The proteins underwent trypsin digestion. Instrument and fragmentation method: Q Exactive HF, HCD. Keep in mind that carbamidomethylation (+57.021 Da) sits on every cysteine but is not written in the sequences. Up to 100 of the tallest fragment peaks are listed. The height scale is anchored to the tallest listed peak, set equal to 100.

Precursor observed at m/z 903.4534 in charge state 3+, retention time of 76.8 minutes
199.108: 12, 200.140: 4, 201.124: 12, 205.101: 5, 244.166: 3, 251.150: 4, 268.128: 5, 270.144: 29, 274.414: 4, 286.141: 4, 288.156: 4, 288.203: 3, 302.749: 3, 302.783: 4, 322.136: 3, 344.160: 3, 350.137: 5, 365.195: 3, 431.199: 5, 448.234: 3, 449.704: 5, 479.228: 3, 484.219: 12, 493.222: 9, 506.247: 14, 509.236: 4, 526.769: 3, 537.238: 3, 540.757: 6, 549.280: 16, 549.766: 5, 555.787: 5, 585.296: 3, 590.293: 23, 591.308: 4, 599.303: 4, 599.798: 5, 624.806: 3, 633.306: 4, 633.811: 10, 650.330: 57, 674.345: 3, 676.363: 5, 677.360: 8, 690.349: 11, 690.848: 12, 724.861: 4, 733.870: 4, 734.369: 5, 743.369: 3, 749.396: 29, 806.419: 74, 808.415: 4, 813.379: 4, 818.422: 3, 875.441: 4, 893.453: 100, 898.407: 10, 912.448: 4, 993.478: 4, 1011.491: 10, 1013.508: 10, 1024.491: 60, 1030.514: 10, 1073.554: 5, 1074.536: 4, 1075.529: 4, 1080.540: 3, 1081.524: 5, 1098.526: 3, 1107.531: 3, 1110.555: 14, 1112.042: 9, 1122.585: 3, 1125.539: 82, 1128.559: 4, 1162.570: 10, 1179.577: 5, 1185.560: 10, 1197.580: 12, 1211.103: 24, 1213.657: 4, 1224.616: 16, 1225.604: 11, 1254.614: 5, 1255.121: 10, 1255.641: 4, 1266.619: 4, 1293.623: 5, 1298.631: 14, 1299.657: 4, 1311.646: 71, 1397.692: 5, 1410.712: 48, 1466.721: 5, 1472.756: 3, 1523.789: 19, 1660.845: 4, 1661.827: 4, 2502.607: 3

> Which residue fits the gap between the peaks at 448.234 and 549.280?
The residue mass of threonine (T) is 101.048, which matches the gap of 101.046.

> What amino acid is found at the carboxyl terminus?
That is arginine (R).

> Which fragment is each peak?
288.203 = y2 +LR; 448.234 = y3 +C; 549.280 = y4 +T; 650.330 = y5 +T; 749.396 = y6 +V; 806.419 = y7 +G; 893.453 = y8 +S; 1024.491 = y9 +M; 1125.539 = y10 +T; 1224.616 = y11 +V; 1311.646 = y12 +S; 1410.712 = y13 +V; 1523.789 = y14 +L; 1660.845 = y15 +H; 1030.514 = y19^2; 1112.042 = y20^2 +Y; 1162.570 = y21^2 +T; 1211.103 = y22^2 +P; 1254.614 = y23^2 +S; 201.124 = b2 +LS; 288.156 = b3 +S; 1185.560 = b11; 1298.631 = b12 +L; 1397.692 = b13 +V; 1080.540 = b21^2; 431.199 = y3-NH3; 633.306 = y5-NH3; 875.441 = y8-H2O; 1107.531 = y10-H2O; 1293.623 = y12-H2O; 993.478 = y18-NH3^2; 270.144 = b3-H2O; 690.349 = b13-H2O^2; 690.848 = b13-NH3^2; 1466.721 = b14-H2O; 733.870 = b14-H2O^2; 734.369 = b14-NH3^2; 199.108 = int. PT; 251.150 = int. HL; 268.128 = int. SPT-H2O; 286.141 = int. SPT; 365.195 = int. LNH; 1255.121 = y23^2+i

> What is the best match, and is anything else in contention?
LSSPTYGDLNHLVSVTMSGVTTCLR
Certainty: 0.99

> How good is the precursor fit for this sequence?
The calculated m/z is 903.4509, so the error is +2.7 ppm.

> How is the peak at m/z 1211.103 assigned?
m/z 1211.103 corresponds to y22^2, i.e. the last 22 residues (PTYGDLNHLVSVTMSGVTTCLR), charge 2+.

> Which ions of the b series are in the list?
b2, b3, b11, b12, b13 and b21.

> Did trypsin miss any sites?
No missed cleavages.